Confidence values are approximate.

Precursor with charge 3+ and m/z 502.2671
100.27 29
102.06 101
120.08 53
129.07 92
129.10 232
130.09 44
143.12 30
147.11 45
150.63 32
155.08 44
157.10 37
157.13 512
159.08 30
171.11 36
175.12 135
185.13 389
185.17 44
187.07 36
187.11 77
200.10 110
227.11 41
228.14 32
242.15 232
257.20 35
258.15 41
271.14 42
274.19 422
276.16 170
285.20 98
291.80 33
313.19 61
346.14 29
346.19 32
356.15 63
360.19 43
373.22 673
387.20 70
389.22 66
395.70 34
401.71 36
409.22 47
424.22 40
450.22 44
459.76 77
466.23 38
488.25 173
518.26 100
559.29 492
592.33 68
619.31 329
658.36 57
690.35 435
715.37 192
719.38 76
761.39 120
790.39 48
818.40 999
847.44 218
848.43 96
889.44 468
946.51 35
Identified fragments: y1 +R (175.12), y3 +PT (373.22), y3++ (187.11), y4 +D (488.25), y5 +A (559.29), y6 +V (658.36), y7 +G (715.37), b2 +KK (257.20), b2++ (129.10), b6 (719.38), b6++ (360.19), b8 +AG (847.44), b8++ (424.22), b9 +V (946.51), y5-H2O++ (271.14), b7-NH3++ (387.20), AGV internal (228.14), Imm-E (102.06), Imm-F (120.08)
Ranking:
* KKGFEEAGVADPTR | firm
Elemental formula: C65H105N19O22
Monoisotopic mass: 1503.7682 Da
Precursor mass error: +7.5 ppm
Matched intensity: 33%
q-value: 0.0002
From protein: 7-cyano-7-deazaguanine synthase (queC, A0A4V0YQQ3)
Protein positions: 217-230
Precursor neutral mass: 1503.779 Da
Likely also present: LAGAATEDVR (2+), giving b2 (185.13), b3 (242.15), y2 (274.19), b4 (313.19), y3 (389.22), y4 (518.26), y5 (619.31), y6 (690.35), y8 (818.40), y9 (889.44)

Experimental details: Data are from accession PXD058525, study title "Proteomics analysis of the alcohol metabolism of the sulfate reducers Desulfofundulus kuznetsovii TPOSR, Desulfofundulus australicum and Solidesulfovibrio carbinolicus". Experimental condition: material: cells; genotype: wild type; treatment: electron donor: ethanol; dose: 20 mM; medium: sulfate basal medium with cobalt and vitamin B12; time: mid-exponential phase. enzyme=trypsin. Measured on Orbitrap Exploris 480 (HCD).